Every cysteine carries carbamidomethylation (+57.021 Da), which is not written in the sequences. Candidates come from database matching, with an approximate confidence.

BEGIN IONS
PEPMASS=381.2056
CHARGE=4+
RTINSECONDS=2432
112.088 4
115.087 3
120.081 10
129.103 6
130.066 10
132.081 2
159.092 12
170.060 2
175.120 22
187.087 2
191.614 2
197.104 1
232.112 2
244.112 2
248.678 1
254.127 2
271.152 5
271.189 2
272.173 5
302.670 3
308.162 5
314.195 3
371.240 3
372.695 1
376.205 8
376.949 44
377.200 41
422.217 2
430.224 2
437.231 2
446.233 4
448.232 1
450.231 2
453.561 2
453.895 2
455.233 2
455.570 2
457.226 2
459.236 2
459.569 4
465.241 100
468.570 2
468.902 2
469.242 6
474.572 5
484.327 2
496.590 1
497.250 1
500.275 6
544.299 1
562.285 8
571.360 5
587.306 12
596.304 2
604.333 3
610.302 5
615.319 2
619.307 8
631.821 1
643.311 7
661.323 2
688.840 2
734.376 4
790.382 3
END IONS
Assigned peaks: imm R-NH3 = 112.088; imm F = 120.081; imm W = 159.092; y1 = 175.120; b4-NH3++ = 191.614; GGR internal = 271.152; y4++ = 302.670; y2-NH3 = 314.195; y5++ = 376.205; precursor-NH3++++ = 376.949; b6-H2O++ = 377.200; SWR internal = 430.224; y9+++ = 446.233; y10+++ = 465.241; y6++ = 469.242; y3-NH3 = 500.275; y7++ = 562.285; y4-NH3 = 587.306; b9++ = 596.304; y4 = 604.333; y8-NH3++ = 631.821; y10-NH3++ = 688.840; y5-NH3 = 734.376
Top hit: KGGRWWFSWRR, high, 99%
Elemental formula: C73H100N24O13
Monoisotopic mass: 1520.7902 Da
Precursor mass error: +2.0 ppm
Protein match: Phosphatidate phosphatase LPIN3 (LPIN3, Q9BQK8)
Measured neutral mass: 1520.793 Da

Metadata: The sample derives from Homo sapiens. Proteolysis was carried out with trypsin. Fragmentation method: HCD.